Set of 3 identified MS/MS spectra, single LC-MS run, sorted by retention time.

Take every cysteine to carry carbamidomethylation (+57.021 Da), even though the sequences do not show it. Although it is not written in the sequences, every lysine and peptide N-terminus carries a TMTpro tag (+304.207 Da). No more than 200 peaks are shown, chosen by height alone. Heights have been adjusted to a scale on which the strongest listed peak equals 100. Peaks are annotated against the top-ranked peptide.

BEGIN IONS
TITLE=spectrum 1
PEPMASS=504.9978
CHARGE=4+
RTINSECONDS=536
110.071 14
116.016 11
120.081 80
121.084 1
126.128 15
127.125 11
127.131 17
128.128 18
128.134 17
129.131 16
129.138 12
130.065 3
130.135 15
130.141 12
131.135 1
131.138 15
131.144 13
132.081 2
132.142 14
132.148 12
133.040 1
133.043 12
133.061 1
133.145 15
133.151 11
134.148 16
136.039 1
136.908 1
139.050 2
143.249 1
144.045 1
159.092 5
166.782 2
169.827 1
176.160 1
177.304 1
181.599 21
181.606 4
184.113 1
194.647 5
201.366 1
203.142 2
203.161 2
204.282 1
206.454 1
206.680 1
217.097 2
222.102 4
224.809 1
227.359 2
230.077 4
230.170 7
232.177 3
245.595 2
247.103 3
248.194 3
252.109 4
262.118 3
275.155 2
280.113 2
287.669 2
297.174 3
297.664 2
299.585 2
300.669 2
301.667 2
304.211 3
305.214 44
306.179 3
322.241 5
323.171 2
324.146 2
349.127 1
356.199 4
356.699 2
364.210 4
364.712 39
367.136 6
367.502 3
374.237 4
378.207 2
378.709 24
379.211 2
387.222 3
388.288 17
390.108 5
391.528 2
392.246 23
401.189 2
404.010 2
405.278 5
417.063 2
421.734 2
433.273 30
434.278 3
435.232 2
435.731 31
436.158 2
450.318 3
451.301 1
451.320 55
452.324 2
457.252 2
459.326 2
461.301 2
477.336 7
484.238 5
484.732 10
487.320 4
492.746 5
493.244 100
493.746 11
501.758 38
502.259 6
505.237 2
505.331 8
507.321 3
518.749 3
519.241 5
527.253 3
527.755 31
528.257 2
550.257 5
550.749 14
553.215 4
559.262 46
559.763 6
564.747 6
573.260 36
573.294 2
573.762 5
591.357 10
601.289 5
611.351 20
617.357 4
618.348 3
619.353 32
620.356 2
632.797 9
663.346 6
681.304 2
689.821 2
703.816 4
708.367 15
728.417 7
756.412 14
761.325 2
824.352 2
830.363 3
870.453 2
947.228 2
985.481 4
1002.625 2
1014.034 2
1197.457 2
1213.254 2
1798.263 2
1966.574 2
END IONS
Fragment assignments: y1 451.320, y2 611.351, y2²⁺ 306.179, b1 433.273, b2 619.353, b3 756.412, b3²⁺ 378.709, b4 870.453, b4²⁺ 435.731, b5 985.481, b5²⁺ 493.244, b6²⁺ 573.260, b8²⁺ 703.816, y2-NH3²⁺ 297.664, y3-NH3 708.367, b5-H2O²⁺ 484.238, b5-NH3²⁺ 484.732, b6-NH3²⁺ 564.747, a1 405.278, a2 591.357, a3 728.417, ND internal 230.077, HN internal 252.109, FN internal 262.118, WH internal 324.146, HND internal 367.136, NDC internal 390.108, WHND internal 553.215, Imm-H 110.071, Imm-F 120.081, Imm-C(cam) 133.043, Imm-W 159.092, tag ion 305.214, reporter 126.128, reporter 127.125, reporter 127.131, reporter 128.128, reporter 128.134, reporter 129.131, reporter 129.138, reporter 130.135, reporter 130.141, reporter 131.135, reporter 131.138, reporter 131.144, reporter 132.142, reporter 132.148, reporter 133.145, reporter 133.151, reporter 134.148, Imm-F 13C 121.084, b3²⁺ 13C 379.211, b1 13C 434.278, y1 13C 452.324, b5²⁺ 13C 493.746, b6²⁺ 13C 573.762, b2 13C 620.356
Best hit: QWHNDCFNCK
Chance of being right: 0.99
Modified residues: only the fixed ones; Chemical formula: C75[13C]14H131N21[15N]4O24S2; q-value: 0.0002; Source protein: Four and a half LIM domains protein 2 (Fhl2, O70433); Residues: 243-252; Precursor neutral mass: 2015.962 Da

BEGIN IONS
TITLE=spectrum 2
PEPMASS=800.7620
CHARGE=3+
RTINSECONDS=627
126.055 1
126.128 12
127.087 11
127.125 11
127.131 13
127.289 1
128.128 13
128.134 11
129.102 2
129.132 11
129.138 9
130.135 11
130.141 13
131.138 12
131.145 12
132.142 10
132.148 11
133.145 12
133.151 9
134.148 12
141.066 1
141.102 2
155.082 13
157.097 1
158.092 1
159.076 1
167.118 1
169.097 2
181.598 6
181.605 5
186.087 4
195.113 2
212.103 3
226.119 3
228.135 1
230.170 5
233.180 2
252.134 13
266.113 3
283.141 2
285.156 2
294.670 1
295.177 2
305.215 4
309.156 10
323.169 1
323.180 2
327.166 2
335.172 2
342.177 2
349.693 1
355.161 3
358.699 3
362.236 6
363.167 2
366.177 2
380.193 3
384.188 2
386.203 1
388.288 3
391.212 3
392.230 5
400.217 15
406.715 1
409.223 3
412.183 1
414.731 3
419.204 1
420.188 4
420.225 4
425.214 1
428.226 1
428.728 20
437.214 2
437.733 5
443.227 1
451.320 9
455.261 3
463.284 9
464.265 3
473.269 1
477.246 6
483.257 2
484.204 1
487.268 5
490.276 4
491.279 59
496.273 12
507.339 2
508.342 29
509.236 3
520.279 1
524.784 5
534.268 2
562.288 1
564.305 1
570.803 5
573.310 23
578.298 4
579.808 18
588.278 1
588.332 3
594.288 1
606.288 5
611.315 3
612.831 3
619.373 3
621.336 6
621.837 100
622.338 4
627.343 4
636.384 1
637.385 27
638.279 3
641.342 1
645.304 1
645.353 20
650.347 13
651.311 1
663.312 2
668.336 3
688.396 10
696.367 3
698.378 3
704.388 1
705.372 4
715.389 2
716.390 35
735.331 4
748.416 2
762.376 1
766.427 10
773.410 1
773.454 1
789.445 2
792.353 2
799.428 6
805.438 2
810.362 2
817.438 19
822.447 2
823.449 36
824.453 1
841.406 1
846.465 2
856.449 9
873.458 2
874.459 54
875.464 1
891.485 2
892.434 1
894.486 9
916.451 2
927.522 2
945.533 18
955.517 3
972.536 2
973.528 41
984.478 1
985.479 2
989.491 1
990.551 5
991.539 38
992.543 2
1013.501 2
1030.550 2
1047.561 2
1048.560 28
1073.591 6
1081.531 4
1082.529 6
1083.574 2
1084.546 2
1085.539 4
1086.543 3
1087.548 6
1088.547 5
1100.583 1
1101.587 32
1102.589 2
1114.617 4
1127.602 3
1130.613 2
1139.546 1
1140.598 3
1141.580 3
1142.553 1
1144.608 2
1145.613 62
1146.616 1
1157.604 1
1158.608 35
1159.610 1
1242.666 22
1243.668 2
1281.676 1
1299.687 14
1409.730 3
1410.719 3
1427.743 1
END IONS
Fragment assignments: y1 451.320, y2 508.342, y3 637.385, y4 766.427, y5 823.449, y6 894.486, y7 991.539, y7²⁺ 496.273, y8 1048.560, y8²⁺ 524.784, y9 1145.613, y9²⁺ 573.310, y10 1242.666, y10²⁺ 621.837, y11 1299.687, y11²⁺ 650.347, y12 1427.743, b1 362.236, b2 491.279, b3 588.332, b4 645.353, b5 716.390, b6 817.438, b7 874.459, b8 973.528, b9 1101.587, b10 1158.608, b13 1409.730, y3-H2O 619.373, y4-H2O 748.416, y5-H2O 805.438, y7-H2O²⁺ 487.268, y8-H2O 1030.550, y9-H2O 1127.602, y9-H2O²⁺ 564.305, y10-H2O²⁺ 612.831, y11-H2O 1281.676, y11-H2O²⁺ 641.342, y12-NH3 1410.719, y12-H2O²⁺ 705.372, b2-H2O 473.269, b4-H2O 627.343, b5-H2O 698.378, b7-H2O 856.449, b9-H2O 1083.574, b10-H2O 1140.598, b10-NH3 1141.580, a2 463.284, a5 688.396, a6 789.445, a7 846.465, a8 945.533, a9 1073.591, a10 1130.613, PG-CO internal 127.087, GV-CO internal 129.102, TG-H2O internal 141.066, PA-CO internal 141.102, PG internal 155.082, GV internal 157.097, QG-CO internal 158.092, TG internal 159.076, PP-CO internal 167.118, PA internal 169.097, QG internal 186.087, PP internal 195.113, PGA internal 226.119, VQ internal 228.135, GPP internal 252.134, QGP internal 283.141, GVQ internal 285.156, GPPG internal 309.156, PGPA internal 323.169, PGAT internal 327.166, GVQG internal 342.177, EPGA internal 355.161, QGPP internal 380.193, PGATG internal 384.188, TGVQ internal 386.203, PPGPA internal 420.225, PPGPAG internal 477.246, PGATGV internal 483.257, PAGEE internal 484.204, PGPAGE internal 509.236, tag ion 305.215, reporter 126.128, reporter 127.125, reporter 127.131, reporter 128.128, reporter 128.134, reporter 129.132, reporter 129.138, reporter 130.135, reporter 130.141, reporter 131.138, reporter 131.145, reporter 132.142, reporter 132.148, reporter 133.145, reporter 133.151, reporter 134.148, y10²⁺ 13C 622.338, y5 13C 824.453, b7 13C 875.464, y7 13C 992.543, b9 13C 1102.589, y9 13C 1146.616, b10 13C 1159.610, y10 13C 1243.668
Best hit: GEPGATGVQGPPGPAGEEGK
Chance of being right: 0.99
Modified residues: only the fixed ones; Chemical formula: C91[13C]14H168N24[15N]4O35; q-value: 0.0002; Source protein: Collagen alpha-1(I) chain (Col1a1, P11087); Residues: 438-457; Precursor neutral mass: 2399.264 Da

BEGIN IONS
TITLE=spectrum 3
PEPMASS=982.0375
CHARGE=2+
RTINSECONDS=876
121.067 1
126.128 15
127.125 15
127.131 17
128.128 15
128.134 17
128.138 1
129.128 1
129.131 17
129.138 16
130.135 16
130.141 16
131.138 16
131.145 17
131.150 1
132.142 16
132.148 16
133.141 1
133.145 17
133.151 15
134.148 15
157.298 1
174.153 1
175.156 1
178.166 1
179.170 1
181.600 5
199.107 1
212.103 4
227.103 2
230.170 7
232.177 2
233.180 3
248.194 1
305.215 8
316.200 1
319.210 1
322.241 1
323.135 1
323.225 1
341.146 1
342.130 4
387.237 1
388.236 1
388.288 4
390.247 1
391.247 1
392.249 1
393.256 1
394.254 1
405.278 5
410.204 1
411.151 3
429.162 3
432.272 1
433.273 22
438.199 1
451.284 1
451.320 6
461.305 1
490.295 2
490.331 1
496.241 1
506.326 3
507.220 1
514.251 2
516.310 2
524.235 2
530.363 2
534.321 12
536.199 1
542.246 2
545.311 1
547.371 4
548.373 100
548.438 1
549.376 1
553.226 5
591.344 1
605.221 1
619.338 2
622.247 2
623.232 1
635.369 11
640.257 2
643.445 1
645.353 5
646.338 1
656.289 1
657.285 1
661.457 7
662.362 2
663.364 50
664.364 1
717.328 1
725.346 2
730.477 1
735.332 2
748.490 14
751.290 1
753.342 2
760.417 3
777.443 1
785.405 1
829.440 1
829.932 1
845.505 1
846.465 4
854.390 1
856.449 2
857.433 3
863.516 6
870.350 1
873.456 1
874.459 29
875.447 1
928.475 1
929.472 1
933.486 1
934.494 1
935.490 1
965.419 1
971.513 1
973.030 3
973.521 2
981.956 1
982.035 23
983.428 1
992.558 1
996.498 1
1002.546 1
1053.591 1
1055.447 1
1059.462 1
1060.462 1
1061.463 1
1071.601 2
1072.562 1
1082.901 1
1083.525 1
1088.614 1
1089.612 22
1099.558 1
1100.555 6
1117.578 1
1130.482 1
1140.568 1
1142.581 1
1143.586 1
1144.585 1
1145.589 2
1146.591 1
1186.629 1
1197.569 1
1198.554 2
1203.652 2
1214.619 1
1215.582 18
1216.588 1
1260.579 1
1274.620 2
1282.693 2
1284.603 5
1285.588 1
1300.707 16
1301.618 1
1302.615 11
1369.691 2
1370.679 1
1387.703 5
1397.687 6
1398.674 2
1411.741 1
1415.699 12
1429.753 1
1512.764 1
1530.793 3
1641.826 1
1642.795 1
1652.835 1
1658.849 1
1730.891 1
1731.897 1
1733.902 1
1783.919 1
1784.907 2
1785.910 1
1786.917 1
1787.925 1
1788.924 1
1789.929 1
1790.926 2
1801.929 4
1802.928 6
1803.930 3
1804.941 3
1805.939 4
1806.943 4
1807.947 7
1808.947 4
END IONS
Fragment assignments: y1 451.320, y2 548.373, y3 661.457, y4 748.490, y5 863.516, y6 992.558, y7 1089.612, y7²⁺ 545.311, y8 1203.652, y9 1300.707, y10 1429.753, y11 1530.793, b1 433.273, b2 534.321, b3 663.364, b4 760.417, b5 874.459, b6 971.513, b7 1100.555, b8 1215.582, b9 1302.615, b10 1415.699, b11 1512.764, y2-H2O 530.363, y3-H2O 643.445, y4-H2O 730.477, y5-H2O 845.505, y7-H2O 1071.601, y8-NH3 1186.629, y9-H2O 1282.693, y10-H2O 1411.741, b2-H2O 516.310, b3-H2O 645.353, b3-NH3 646.338, b5-H2O 856.449, b5-NH3 857.433, b7-NH3 1083.525, b8-H2O 1197.569, b8-NH3 1198.554, b9-H2O 1284.603, b9-NH3 1285.588, b10-H2O 1397.687, b10-NH3 1398.674, a1 405.278, a2 506.326, a3 635.369, a5 846.465, a7 1072.562, a9 1274.620, a10 1387.703, precursor-H2O²⁺ 973.030, precursor²⁺ 982.035, EP-CO internal 199.107, PN internal 212.103, EP internal 227.103, EPN-H2O internal 323.135, EPN internal 341.146, PED internal 342.130, PEDS internal 429.162, EPNP internal 438.199, PEDSL internal 542.246, PNPED internal 553.226, PNPEDS internal 640.257, tag ion 305.215, reporter 126.128, reporter 127.125, reporter 127.131, reporter 128.128, reporter 128.134, reporter 128.138, reporter 129.128, reporter 129.131, reporter 129.138, reporter 130.135, reporter 130.141, reporter 131.138, reporter 131.145, reporter 131.150, reporter 132.142, reporter 132.148, reporter 133.141, reporter 133.145, reporter 133.151, reporter 134.148, y2 13C 549.376, b3 13C 664.364, b8 13C 1216.588
Best hit: QTEPNPEDSLPK
Chance of being right: 0.99
Modified residues: only the fixed ones; Chemical formula: C73[13C]14H141N17[15N]4O29; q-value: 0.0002; Source protein: Protein VAC14 homolog (Vac14, Q80WQ2); Residues: 349-360; Precursor neutral mass: 1962.060 Da

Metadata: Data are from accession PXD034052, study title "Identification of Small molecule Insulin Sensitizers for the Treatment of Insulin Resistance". The sample derives from Mus musculus. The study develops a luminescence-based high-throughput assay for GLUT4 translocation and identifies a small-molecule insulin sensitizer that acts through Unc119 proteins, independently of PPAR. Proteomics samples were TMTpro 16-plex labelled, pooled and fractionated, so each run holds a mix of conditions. Experimental condition: multiplex: pooled TMTpro-16plex channels of mixed experimental conditions. Digested with trypsin. Acquisition details: instrument Orbitrap Eclipse, fragmentation HCD.